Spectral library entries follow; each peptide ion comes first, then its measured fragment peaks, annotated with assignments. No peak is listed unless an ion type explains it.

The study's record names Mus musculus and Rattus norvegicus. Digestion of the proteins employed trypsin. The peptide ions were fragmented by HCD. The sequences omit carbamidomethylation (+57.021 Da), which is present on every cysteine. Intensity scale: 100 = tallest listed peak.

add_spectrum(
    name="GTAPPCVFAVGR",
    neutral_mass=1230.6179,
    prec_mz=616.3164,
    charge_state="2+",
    peakList=[(120.0809,9,"Imm-F"),(131.0812,10,"a2"),(141.0656,8,"b2-H2O"),(159.0761,21,"b2"),(175.1189,23,"y1"),(212.1026,12,"b3-H2O"),(230.1134,28,"b3"),(453.2359,21,"y8 2+"),(501.7617,100,"y9 2+"),(549.3127,9,"y5"),(648.3809,6,"y6"),(808.4113,8,"y7"),(905.4636,33,"y8"),(1002.5177,19,"y9")]
)
Posterior probability: 99%

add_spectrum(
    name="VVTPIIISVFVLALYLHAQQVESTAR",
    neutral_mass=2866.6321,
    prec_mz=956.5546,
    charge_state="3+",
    peakList=[(120.0807,49,"Imm-F"),(136.0752,27,"Imm-Y"),(171.1490,83,"a2"),(175.1181,33,"y1"),(199.1439,100,"b2"),(300.1912,47,"b3"),(312.1929,47,"internal TPI"),(324.2278,88,"internal PII"),(425.2753,23,"internal TPII"),(434.2346,24,"y4"),(437.3115,28,"internal PIII"),(918.4666,23,"y8"),(973.5201,20,"y17 2+"),(989.4971,55,"y9"),(1066.5692,39,"y19 2+"),(1067.0774,88,"y19 2+ isotope"),(1126.5500,82,"y10"),(1127.5684,69,"y10 isotope"),(1239.6251,44,"y11"),(1402.6990,37,"y12"),(1403.6888,46,"y12 isotope"),(1515.7701,23,"y13"),(1516.7820,35,"y13 isotope"),(1586.8361,26,"y14")]
)
Posterior probability: 99%

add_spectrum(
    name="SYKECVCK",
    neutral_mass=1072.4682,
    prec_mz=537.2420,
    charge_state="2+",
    peakList=[(129.1020,89,"y1-H2O"),(130.0856,11,"y1-NH3"),(133.0426,8,"Imm-C(cam)"),(136.0754,15,"Imm-Y"),(147.1124,16,"y1"),(223.1072,100,"a2"),(251.1013,7,"b2"),(260.1061,8,"internal CV"),(272.0704,4,"internal EC-H2O"),(289.1315,6,"y2-H2O"),(290.0797,4,"internal EC"),(290.1146,5,"y2-NH3"),(292.1665,5,"internal YK"),(307.1425,36,"y2"),(403.6779,12,"y6-NH3 2+"),(406.2117,6,"y3"),(412.1930,36,"y6 2+"),(420.1372,4,"internal CVC"),(493.7253,15,"y7 2+"),(508.2407,7,"b4"),(517.2426,7,"internal KECV"),(566.2413,21,"y4"),(668.2725,4,"b5"),(677.2747,17,"y5-H2O"),(695.2845,51,"y5"),(767.3323,4,"b6"),(823.3766,49,"y6")]
)
Posterior probability: 99%